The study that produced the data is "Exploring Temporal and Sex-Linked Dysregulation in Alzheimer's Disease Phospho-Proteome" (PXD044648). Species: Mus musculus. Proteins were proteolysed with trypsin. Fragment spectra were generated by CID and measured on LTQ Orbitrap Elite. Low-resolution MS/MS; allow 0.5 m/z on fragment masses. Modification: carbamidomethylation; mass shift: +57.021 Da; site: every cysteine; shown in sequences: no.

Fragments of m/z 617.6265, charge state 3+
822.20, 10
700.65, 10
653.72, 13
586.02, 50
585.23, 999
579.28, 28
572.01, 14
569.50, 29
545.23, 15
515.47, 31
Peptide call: [Acetyl]-S[Phospho]ELEQLRQEAEQLR - 0.90
Chemical formula: C73H124N23O31P; Calculated mass: 1849.8571 Da; Error: +0.3 ppm; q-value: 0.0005
Interpreted peaks: 585.23 [precursor-H3PO4+++] | 515.47 [y8++] | 569.50 [b9-H3PO4++]